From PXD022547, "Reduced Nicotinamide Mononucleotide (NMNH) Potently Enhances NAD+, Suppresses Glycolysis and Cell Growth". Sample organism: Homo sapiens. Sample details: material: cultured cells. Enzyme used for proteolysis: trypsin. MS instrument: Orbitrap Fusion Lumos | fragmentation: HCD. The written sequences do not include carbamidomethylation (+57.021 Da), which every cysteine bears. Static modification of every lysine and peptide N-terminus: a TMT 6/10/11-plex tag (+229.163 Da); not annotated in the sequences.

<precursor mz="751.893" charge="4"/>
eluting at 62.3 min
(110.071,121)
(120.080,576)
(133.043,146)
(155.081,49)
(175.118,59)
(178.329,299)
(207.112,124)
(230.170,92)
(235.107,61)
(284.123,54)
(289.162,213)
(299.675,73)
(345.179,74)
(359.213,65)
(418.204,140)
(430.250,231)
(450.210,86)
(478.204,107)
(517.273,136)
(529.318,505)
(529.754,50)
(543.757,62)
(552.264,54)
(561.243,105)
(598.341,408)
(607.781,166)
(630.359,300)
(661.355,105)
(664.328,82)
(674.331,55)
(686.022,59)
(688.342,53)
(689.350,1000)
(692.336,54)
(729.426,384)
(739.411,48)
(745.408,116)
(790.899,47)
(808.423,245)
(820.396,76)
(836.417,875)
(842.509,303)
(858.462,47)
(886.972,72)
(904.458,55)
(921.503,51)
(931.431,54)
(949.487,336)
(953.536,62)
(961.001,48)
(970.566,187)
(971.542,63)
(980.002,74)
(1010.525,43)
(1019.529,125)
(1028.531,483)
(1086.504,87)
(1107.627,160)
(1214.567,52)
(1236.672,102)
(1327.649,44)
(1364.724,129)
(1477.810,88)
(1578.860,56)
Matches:
1) EAVCFIPGEGHTLQEHQIVLVEGGR: 99%
Chemical formula: C129[13C]4H211N36[15N]O40S | Monoisotopic mass: 3003.5439 Da | Protein match: Small ribosomal subunit protein uS12m (MRPS12, O15235) | Organism: Homo sapiens | Measured neutral mass: 3003.543 Da | Stretches of unproven order: G8-E9
Fragment matches: 110.071 -> H immonium | 120.080 -> F immonium | 133.043 -> C(cam) immonium | 155.081 -> int(PG) | 175.118 -> y1 | 230.170 -> tag ion | 284.123 -> int(PGE) | 289.162 -> y3 | 359.213 -> b1 | 418.204 -> y4 | 430.250 -> b2 | 478.204 -> int(PGEGH) | 517.273 -> y5 | 529.318 -> b3 | 630.359 -> y6 | 661.355 -> a4 | 686.022 -> y19^3+ | 689.350 -> b4 | 729.426 -> y7 | 739.411 -> y13^2+ | 808.423 -> a5 | 836.417 -> b5 | 842.509 -> y8 | 858.462 -> y15^2+ | 886.972 -> y16^2+ | 953.536 -> y9-NH3 | 970.566 -> y9 | 980.002 -> y18^2+ | 1019.529 -> y19-H2O^2+ | 1028.531 -> y19^2+ | 1107.627 -> y10 | 1236.672 -> y11 | 1364.724 -> y12 | 1477.810 -> y13 | 1578.860 -> y14